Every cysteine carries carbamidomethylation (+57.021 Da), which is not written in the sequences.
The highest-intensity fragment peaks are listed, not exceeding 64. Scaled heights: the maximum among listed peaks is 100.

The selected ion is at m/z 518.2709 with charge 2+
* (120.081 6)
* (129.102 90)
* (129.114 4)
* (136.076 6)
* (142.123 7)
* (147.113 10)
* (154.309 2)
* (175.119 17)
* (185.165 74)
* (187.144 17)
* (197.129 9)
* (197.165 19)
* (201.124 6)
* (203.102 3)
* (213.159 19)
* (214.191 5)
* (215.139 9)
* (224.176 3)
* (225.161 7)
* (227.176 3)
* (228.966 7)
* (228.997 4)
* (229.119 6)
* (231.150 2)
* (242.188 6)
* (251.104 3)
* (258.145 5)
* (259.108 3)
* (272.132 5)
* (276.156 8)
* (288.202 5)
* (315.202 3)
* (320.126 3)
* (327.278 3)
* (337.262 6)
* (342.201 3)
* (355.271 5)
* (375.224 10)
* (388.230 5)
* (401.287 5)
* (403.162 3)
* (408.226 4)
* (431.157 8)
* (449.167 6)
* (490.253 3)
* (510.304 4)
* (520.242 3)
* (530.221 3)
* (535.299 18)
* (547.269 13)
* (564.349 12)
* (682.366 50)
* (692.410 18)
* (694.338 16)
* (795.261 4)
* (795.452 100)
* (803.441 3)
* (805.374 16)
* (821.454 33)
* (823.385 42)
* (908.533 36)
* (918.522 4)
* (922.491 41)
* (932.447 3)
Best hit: LVEFGDVEK
Reliability: very high, 99%
Elemental formula: C47H74N10O16
Monoisotopic mass: 1034.5284 Da
Bond coverage: 7 of 8
Matched peaks: F immonium at 120.081; y1-H2O at 129.102; y1 at 147.113; a2 at 185.165; b2 at 213.159; y2-H2O at 258.145; y2 at 276.156; int(FGD) at 320.126; b3 at 342.201; y3 at 375.224; int(EFGD) at 449.167; y4 at 490.253; y5 at 547.269; y6 at 694.338; y7-H2O at 805.374; y7 at 823.385

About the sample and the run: Enzyme: trypsin. Fragmentation: HCD; instrument: Orbitrap Exploris 480.